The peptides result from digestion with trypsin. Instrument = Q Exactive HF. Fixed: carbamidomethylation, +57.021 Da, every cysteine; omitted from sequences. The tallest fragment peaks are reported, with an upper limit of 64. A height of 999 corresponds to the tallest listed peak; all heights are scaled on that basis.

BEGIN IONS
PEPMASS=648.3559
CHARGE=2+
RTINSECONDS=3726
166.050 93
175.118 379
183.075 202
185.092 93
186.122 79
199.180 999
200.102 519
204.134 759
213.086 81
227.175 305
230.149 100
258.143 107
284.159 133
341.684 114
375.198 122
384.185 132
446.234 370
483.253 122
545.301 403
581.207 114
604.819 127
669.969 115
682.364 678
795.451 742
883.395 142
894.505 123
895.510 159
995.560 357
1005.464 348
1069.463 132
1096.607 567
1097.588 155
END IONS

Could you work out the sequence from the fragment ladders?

For the precursor at m/z 648.3559 in charge state 2+, the neutral mass is 1294.697 Da.

The y ladder begins at 19.018 (water plus a proton) and is read from the C-terminus:
y1 175.118: +156.100 = R
y3 375.198: +200.080 = perhaps A + E (order unknown)
y4 446.234: +71.036 = A
y5 545.301: +99.067 = V
y6 682.364: +137.063 = H
y7 795.451: +113.087 = L/I
y8 894.505: +99.054 = V
y9 995.560: +101.055 = T
y10 1096.607: +101.047 = T
The gap from the last y ion to the whole peptide (MH+) is 199.10, which corresponds to perhaps A + Q (order unknown)

So far the sequence reads [gap 199.10]TTVLHVA[gap 200.080]R, with masses in place of the unread parts. L is written for L/I.

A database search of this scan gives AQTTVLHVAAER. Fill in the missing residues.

199.10: AQ, 199.096 by calculation
200.080: AE, 200.080 by calculation
Calculated mass 1294.699 Da; observed 1294.697 Da.

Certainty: near certain, 99%
Ion assignments: 175.118 (y1); 183.075 (b2-NH3); 200.102 (b2); 341.684 (y6++); 375.198 (y3); 384.185 (b4-H2O); 446.234 (y4); 483.253 (b5-H2O); 545.301 (y5); 682.364 (y6); 795.451 (y7); 894.505 (y8); 995.560 (y9); 1096.607 (y10)